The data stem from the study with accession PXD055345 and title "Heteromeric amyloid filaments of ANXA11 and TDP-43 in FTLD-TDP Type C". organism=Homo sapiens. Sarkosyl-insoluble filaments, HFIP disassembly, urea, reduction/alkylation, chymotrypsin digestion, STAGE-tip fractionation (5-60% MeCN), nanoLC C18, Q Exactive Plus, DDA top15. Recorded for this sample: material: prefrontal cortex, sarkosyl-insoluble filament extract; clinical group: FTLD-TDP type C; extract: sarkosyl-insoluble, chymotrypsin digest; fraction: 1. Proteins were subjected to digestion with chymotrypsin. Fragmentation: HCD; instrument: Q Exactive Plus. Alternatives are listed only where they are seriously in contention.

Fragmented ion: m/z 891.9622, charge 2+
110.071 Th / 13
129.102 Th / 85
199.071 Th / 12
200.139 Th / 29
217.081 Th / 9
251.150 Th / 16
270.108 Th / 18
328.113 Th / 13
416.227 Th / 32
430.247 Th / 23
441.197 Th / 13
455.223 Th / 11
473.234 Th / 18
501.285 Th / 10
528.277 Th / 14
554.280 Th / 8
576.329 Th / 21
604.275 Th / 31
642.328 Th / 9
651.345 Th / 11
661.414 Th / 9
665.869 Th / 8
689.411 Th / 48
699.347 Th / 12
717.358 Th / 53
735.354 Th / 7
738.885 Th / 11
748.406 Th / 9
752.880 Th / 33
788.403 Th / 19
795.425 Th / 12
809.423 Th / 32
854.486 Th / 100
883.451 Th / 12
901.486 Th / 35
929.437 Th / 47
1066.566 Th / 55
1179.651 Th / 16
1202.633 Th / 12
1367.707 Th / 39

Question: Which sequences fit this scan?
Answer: DTAKGMLPDPKNVHIF, very strong, 99%

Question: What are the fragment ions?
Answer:
416.227	y3
854.486	y7
1066.566	y9
1179.651	y10
748.406	y13++
217.081	b2
473.234	b5
604.275	b6
717.358	b7
929.437	b9
1367.707	b13
752.880	b14++
809.423	b15++
199.071	b2-H2O
270.108	b3-H2O
455.223	b5-H2O
699.347	b7-H2O
883.451	precursor-NH3++
200.139	int. AK
251.150	int. HI
430.247	int. KGML
651.345	int. PDPKNV
689.411	int. PKNVHI
110.071	immonium H

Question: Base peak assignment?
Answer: The m/z 854.486 peak is y7, meaning the last 7 residues (PKNVHIF), charge 1+.